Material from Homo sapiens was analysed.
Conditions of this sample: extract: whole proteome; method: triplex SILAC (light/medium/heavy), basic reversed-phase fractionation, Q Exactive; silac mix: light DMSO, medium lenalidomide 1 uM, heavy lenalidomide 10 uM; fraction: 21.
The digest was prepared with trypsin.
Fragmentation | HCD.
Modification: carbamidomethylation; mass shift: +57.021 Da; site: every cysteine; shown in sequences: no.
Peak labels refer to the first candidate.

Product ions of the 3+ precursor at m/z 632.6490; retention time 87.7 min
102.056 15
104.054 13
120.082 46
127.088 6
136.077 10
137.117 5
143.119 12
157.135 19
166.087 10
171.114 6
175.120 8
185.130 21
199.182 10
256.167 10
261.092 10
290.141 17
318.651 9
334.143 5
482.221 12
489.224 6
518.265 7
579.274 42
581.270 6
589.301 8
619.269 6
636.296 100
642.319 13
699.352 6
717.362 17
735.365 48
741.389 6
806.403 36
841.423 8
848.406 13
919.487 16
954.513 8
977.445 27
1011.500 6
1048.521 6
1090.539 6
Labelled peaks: immonium E 102.056, immonium M 104.054, immonium F 120.082, internal AV-CO 143.119, a2 157.135, internal AV 171.114, y1 175.120, b2 185.130, b3 256.167, internal ME 261.092, y4^2 290.141, y5^2 318.651, internal ADF 334.143, y3 482.221, b5 518.265, y4 579.274, b6 589.301, y5-NH3 619.269, y5 636.296, b7-H2O 699.352, b7 717.362, y6 735.365, y7 806.403, b8 848.406, y8 919.487, b9 977.445, b10 1090.539
Top candidate: LAADFAQMELAVGPFCR (99%)
Precursor error: +9.6 ppm
Explained intensity: 84%
Protein: Conserved oligomeric Golgi complex subunit 5 (COG5, Q9UP83)
Neutral mass: 1894.925 Da
Stretches of unproven order: L1-A2, D4-F5, F15-C16